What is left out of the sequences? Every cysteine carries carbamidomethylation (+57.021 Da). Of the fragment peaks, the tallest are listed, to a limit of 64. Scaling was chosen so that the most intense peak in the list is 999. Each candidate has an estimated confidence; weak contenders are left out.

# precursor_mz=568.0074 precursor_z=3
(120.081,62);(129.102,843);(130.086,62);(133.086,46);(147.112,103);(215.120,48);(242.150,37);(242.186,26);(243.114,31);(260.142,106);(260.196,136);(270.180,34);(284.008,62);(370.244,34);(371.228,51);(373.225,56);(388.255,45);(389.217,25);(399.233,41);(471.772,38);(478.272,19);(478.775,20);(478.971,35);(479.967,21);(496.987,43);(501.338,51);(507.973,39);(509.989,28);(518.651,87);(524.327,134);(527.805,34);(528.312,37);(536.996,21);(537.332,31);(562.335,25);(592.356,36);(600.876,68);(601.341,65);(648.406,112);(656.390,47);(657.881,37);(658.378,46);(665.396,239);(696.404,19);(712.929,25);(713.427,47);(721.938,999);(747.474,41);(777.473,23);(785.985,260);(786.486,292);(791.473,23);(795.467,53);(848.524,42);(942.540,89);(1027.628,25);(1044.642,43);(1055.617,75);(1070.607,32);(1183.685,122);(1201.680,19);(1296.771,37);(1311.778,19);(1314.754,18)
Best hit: MKIERPVTVFLQLK - firm
Chemical formula: C79H136N20O19S
Calculated monoisotopic mass: 1701.0011 Da
Neutral mass: 1701.000 Da
Residues the ladder does not order: P6-V7
Assigned peaks:
721.938  y12++
129.102  y1-H2O
786.486  y13++ M+1
785.985  y13++
665.396  y11++
260.196  y2
524.327  y13+++
648.406  y5
260.142  b2
147.112  y1
600.876  y10++
601.341  b10++
130.086  y1-NH3
120.081  Imm-F
373.225  b3
371.228  y3-NH3
501.338  y4
656.390  y11-H2O++
713.427  y12-NH3++
658.378  b11++ M+1
388.255  y3
1044.642  y9
848.524  y7
747.474  y6
399.233  internal IER
657.881  b11++
242.150  internal LQ
592.356  y10-NH3++
370.244  y3-H2O
527.805  b9++
243.114  b2-NH3
242.186  y2-H2O
389.217  internal FLQ
562.335  prec-NH3+++
712.929  y12-H2O++
777.473  y13-NH3++
478.775  b8++ M+1
1311.778  y11-H2O
1201.680  b10
478.272  b8++
1314.754  b11

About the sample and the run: The sample material stems from Homo sapiens. The proteins had been digested by trypsin. Frag. method: HCD.